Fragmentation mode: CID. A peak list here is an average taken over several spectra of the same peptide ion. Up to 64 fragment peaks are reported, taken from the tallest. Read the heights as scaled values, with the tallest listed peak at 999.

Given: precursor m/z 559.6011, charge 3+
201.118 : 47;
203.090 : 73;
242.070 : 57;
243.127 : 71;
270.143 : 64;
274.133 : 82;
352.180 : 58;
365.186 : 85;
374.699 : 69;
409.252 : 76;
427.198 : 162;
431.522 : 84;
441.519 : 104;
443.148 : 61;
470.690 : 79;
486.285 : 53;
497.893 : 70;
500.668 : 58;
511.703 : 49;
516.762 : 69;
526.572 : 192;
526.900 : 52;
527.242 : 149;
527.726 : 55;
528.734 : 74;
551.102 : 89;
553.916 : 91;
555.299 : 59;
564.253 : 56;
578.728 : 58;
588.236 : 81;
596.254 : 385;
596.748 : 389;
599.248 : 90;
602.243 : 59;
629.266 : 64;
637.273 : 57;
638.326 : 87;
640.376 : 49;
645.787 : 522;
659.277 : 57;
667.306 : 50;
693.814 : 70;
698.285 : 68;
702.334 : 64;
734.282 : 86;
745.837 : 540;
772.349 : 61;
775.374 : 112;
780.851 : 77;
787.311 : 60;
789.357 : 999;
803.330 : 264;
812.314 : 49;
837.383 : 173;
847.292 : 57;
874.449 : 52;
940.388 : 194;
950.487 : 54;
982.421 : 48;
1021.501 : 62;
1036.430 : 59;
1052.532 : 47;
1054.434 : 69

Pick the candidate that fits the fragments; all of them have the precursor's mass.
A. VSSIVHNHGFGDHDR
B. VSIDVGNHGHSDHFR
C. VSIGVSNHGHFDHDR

VSSIVHNHGFGDHDR, choice A. b and y ions with a match: 15 for A, 2 for B and 3 for C.

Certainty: 99%
Peaks accounted for:
789.357  y14++
745.837  y13++
645.787  y11++
596.748  y10++ iso1
596.254  y10++
803.330  y7
940.388  y8
526.572  y14+++
427.198  y3
553.916  parent-NH3+++
599.248  y5
274.133  b3
470.690  y8++
780.851  y14-NH3++
693.814  y12-NH3++
1054.434  y9
702.334  y12++
1036.430  y9-H2O
637.273  y11-NH3++
527.726  y9++
486.285  b5
874.449  b8
526.900  y14+++ iso1
201.118  internal SI